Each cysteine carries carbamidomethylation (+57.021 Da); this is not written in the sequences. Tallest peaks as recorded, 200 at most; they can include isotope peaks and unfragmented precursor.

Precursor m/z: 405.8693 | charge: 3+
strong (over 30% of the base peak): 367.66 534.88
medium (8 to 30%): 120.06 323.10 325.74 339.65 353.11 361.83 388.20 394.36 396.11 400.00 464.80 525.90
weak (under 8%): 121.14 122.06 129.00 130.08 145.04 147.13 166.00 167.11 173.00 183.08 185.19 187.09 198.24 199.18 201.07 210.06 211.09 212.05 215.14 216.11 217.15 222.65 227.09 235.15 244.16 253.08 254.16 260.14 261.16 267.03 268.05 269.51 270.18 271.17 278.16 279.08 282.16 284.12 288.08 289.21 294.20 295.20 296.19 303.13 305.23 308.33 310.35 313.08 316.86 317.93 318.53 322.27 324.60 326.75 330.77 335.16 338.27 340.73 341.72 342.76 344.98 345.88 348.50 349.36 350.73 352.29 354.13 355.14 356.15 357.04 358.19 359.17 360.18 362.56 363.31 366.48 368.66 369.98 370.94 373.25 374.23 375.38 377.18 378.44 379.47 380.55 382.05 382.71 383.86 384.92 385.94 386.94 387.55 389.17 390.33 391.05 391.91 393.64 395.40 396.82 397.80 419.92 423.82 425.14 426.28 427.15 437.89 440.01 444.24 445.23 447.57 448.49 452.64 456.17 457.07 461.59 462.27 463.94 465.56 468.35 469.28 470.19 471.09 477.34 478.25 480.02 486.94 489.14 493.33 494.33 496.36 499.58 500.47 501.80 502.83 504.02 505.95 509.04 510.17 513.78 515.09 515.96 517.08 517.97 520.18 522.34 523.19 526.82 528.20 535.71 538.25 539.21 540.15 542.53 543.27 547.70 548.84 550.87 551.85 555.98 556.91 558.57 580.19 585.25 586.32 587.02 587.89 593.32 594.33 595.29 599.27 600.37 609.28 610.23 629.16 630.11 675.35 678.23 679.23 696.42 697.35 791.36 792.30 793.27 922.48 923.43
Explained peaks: y1 (166.00), y3 (425.14), y4 (538.25), y5²⁺ (338.27), y7²⁺ (464.80), y8²⁺ (522.34), y9²⁺ (550.87), y9³⁺ (367.66), b2 (173.00), b3 (288.08), b6 (678.23), b6²⁺ (339.65), b7²⁺ (396.11), b8 (922.48), b9²⁺ (525.90), precursor-H2O³⁺ (400.00), immonium F (120.06), y3 iso1 (426.28), b6 iso1 (679.23), b8 iso1 (923.43)
Candidate sequences:
1) DGDRPHLMKF (confidence 99%)
Theoretical neutral mass: 1214.5866 Da; Precursor mass error: -0.5 ppm; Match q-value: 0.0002; Protein's organism: Chlamydomonas reinhardtii; Precursor neutral mass: 1214.586 Da; Order not fixed by the main ion series: R4-P5

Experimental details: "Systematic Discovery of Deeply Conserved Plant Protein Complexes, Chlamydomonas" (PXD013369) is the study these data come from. Species: Chlamydomonas reinhardtii. The sample: run type: fraction series; strain: UTEX 2337 (cell wall-less); material: whole cells; extract: nuclear extract (CelLytic PN kit); method: size exclusion fractionation (BioSep-SEC-s4000), Orbitrap Fusion; fraction: 14. Enzyme used for proteolysis: trypsin. The fragment scans are low resolution (about ±0.5 m/z).